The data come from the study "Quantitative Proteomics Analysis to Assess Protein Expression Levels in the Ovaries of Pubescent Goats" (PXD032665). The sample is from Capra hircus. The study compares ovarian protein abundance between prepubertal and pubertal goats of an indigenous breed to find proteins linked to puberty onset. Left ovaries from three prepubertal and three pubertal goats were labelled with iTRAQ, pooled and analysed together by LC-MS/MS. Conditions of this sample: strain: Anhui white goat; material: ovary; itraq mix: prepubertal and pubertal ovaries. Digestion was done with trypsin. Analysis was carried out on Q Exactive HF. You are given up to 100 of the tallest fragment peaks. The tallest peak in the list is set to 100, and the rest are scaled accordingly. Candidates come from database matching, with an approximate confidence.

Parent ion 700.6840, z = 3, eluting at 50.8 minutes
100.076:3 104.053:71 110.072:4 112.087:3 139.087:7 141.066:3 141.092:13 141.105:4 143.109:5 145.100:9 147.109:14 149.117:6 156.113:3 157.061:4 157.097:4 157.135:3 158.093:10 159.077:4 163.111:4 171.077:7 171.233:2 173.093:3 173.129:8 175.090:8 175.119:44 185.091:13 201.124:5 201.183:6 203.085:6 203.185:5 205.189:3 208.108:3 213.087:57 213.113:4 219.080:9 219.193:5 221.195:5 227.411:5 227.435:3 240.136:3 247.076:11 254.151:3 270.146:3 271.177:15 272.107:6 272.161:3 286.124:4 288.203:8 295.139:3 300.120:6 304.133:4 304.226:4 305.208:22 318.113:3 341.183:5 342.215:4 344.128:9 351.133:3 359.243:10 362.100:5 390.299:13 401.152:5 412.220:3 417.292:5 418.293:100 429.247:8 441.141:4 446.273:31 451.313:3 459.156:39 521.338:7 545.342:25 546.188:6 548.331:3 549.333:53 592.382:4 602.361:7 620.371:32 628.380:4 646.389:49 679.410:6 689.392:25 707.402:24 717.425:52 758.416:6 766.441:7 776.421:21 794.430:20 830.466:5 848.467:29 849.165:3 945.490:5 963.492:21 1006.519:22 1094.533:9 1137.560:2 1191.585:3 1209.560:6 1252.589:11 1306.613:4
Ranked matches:
  [iTRAQ8plex]-IMASSPDMDMATVSALR [confident]
Modified residues: an iTRAQ 8-plex tag on the N-terminus | Chemical formula: C80[13C]7H150N23[15N]O29S3 | Calculated mass: 2099.0368 Da | Mass error: -3.1 ppm | Matched intensity: 79% | Backbone bonds with an ion: 16 of 16 | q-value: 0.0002 | Order not fixed by the main ion series: none
Explained peaks:
175.119	y(1)
288.203	y(2)
359.243	y(3)
446.273	y(4)
545.342	y(5)
646.389	y(6)
717.425	y(7)
848.467	y(8)
963.492	y(9)
1094.533	y(10)
1209.560	y(11)
1306.613	y(12)
418.293	b(1)
549.333	b(2)
620.371	b(3)
707.402	b(4)
1006.519	b(7)
1137.560	b(8)
1252.589	b(9)
158.093	y(1)-NH3
271.177	y(2)-NH3
342.215	y(3)-NH3
429.247	y(4)-NH3
628.380	y(6)-H2O
945.490	y(9)-H2O
602.361	b(3)-H2O
689.392	b(4)-H2O
776.421	b(5)-H2O
390.299	a(1)
521.338	a(2)
592.382	a(3)
679.410	a(4)
141.066	int(AS-H2O)
157.097	int(SP-CO)
159.077	int(AS)
173.093	int(AT)
173.129	int(TV-CO)
175.090	int(MA-CO)
185.091	int(SP)
201.124	int(TV)
203.085	int(MA)
213.087	int(PD)
219.080	int(DM-CO)
247.076	int(DM)
254.151	int(ATV-H2O)
272.161	int(ATV)
286.124	int(MAT-H2O)
300.120	int(SPD)
304.133	int(MAT)
318.113	int(DMA)
344.128	int(PDM)
362.100	int(DMD)
459.156	int(PDMD)
104.053	imm. M
112.087	imm. R-NH3